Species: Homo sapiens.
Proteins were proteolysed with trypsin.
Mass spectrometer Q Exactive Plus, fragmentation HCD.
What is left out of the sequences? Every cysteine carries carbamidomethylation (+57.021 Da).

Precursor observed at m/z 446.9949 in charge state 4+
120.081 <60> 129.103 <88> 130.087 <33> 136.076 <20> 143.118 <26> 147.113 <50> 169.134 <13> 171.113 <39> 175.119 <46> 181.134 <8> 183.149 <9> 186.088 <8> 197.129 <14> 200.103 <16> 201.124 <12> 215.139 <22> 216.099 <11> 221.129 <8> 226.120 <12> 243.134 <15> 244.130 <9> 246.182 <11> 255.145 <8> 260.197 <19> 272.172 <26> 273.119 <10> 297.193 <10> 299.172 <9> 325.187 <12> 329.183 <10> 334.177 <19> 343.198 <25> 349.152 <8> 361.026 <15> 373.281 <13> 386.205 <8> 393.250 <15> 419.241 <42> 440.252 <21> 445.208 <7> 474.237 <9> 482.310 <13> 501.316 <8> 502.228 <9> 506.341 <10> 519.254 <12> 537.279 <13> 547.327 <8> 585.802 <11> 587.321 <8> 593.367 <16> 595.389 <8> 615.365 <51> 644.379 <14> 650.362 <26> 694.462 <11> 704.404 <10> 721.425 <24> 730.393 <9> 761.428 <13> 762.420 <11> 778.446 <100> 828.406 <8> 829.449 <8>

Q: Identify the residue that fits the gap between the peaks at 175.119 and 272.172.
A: It works out to 97.053, which fits proline (P) (residue mass 97.053).

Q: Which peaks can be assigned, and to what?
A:
- y1, 175.119
- y2, 272.172
- y3, 419.241
- y5, 615.365
- y6, 730.393
- y7, 829.449
- b3, 343.198
- b4, 440.252
- b8, 828.406
- b11 2+, 585.802
- y2-NH3, 255.145
- b3-H2O, 325.187
- F immonium, 120.081

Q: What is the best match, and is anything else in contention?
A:
#1 KVDPVSSDKVDPVFPR, probability 0.99

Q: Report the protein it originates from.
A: G protein-regulated inducer of neurite outgrowth 1 (GPRIN1, Q7Z2K8), residues 240 to 255.

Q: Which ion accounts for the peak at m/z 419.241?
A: The ion y3 gives the peak at m/z 419.241; it corresponds to the last 3 residues (FPR), charge 1+.

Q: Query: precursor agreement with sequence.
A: Theory gives m/z 446.9940; the error is then +2.0 ppm.

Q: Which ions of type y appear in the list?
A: y1, y2, y3, y5, y6 and y7.